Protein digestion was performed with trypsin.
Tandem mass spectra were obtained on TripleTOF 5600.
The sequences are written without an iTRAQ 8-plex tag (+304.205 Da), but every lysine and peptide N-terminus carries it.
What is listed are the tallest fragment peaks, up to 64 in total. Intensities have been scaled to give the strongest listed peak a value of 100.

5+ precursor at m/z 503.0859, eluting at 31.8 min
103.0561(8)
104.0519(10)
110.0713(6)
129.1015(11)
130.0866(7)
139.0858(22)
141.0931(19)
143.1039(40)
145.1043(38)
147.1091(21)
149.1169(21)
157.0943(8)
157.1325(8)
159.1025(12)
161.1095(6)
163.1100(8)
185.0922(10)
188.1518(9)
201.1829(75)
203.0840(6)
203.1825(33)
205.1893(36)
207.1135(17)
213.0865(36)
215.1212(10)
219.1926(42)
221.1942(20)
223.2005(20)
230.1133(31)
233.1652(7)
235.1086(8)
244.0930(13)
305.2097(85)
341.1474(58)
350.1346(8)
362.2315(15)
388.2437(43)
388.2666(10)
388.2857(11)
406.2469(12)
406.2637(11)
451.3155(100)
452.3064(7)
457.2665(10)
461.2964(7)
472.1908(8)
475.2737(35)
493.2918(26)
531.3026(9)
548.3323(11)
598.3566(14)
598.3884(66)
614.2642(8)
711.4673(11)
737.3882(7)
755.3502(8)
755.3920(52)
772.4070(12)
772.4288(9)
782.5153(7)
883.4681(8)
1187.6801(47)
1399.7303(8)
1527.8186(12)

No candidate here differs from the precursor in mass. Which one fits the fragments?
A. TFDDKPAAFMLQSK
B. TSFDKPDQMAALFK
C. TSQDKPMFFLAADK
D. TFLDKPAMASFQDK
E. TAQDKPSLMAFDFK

Option B, TSFDKPDQMAALFK. Matched b and y ions: 2 for A, 9 for B, 4 for C, 2 for D and 3 for E.

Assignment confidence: 99%
Annotated peaks: y1 (451.3155); tag ion (305.2097); y2 (598.3884); PDQ internal (341.1474); b4 (755.3920); b5 (1187.6801); b2-H2O (475.2737); b2 (493.2918); b8 (1527.8186); b1 (406.2637); y3 (711.4673); immonium M (104.0519); SFD internal (350.1346); PDQMAA internal (614.2642); y4 (782.5153); b4-H2O (737.3882)